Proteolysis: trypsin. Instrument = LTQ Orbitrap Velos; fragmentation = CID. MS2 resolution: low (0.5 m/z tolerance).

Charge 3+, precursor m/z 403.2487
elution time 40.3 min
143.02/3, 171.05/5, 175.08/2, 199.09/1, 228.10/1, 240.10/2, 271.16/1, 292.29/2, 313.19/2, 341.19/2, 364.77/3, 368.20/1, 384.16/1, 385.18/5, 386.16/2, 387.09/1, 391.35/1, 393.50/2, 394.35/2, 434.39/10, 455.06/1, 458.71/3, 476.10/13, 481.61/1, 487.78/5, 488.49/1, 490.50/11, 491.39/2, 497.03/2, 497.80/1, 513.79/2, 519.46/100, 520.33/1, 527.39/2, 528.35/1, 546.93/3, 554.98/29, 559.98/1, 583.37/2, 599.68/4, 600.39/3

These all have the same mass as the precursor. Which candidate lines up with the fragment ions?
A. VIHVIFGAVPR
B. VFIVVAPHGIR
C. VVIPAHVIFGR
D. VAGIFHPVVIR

D
Per candidate, the matched b and y ions number 4 for A, 3 for B, 5 for C and 13 for D.

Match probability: 99%
Labelled peaks:
a2 143.02
b2 171.05
y1 175.08
y7(2+) 434.39
y8(2+) 490.50
y9(2+) 519.46
y10(2+) 554.98